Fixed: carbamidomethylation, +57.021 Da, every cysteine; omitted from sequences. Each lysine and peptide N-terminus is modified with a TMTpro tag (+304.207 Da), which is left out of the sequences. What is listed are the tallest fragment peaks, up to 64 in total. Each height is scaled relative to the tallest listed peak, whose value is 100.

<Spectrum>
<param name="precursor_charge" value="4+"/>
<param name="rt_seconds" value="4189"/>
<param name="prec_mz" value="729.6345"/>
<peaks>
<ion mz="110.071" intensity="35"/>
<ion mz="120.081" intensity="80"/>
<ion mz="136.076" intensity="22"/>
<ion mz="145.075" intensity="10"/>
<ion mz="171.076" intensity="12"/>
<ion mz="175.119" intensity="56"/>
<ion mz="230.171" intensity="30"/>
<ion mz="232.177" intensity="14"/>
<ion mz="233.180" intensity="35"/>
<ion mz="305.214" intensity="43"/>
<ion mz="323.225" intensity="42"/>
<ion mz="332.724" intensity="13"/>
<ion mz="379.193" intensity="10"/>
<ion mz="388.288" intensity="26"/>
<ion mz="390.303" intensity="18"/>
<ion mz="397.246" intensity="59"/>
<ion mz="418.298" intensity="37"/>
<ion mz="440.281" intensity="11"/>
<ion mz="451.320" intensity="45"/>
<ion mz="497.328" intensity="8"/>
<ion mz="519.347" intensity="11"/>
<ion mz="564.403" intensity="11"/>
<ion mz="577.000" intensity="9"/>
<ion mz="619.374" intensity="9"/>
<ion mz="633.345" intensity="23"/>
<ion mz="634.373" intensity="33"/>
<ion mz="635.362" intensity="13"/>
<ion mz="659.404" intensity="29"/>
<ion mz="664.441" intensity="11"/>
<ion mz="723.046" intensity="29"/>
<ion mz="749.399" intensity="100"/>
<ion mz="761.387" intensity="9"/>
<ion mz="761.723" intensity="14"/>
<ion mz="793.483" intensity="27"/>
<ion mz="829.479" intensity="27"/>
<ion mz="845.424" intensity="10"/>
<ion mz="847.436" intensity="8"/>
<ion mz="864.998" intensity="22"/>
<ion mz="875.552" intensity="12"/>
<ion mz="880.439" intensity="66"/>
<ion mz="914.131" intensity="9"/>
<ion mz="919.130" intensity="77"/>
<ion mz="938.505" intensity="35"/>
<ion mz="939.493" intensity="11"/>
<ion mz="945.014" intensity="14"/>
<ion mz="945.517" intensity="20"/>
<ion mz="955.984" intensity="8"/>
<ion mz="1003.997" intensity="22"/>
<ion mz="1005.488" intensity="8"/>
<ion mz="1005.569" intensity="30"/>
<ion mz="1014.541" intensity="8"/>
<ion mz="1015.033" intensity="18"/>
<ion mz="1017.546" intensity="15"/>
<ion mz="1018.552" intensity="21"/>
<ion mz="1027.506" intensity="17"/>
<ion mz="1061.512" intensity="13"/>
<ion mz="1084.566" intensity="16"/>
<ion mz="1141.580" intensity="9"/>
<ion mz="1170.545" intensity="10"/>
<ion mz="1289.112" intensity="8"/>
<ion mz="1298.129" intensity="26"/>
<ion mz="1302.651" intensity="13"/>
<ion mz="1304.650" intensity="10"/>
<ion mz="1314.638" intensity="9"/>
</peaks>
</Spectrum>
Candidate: ITDN[Deamidated]MFCAGYKPDEGKR
Match confidence: very strong, 99%
Modified residues: deamidation on N4
Formula: C109[13C]21H206N26[15N]6O38S2
Monoisotopic mass: 2914.5139 Da
Share of listed intensity explained: 54%
Protein match: Prothrombin (F2, P00734)
Residues: 544-560
Residues whose order the peaks leave open: G9-K11, P12-D13, G15-K16
Interpreted peaks: 120.08 = F immonium, 136.08 = Y immonium, 175.12 = y1+, 305.21 = intact tag, 332.72 = y3++, 390.30 = a1+, 397.25 = y4++, 418.30 = b1+, 519.35 = b2+, 577.00 = y10+++, 619.37 = int(EGK), 634.37 = b3+, 664.44 = y3+, 723.05 = y13+++, 749.40 = b4+, 761.39 = y14+++, 761.72 = y14+++ iso1, 793.48 = y4+, 829.48 = y9++, 865.00 = y10++, 880.44 = b5+, 945.01 = y11++, 945.52 = y11++ iso1, 955.98 = b11++, 1005.57 = y6+, 1018.55 = y12++, 1027.51 = b6+, 1141.58 = y14++

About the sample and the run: In terms of species, the sample is from Homo sapiens. Proteins were digested with trypsin. MS/MS on Orbitrap Exploris 480, fragmentation by HCD.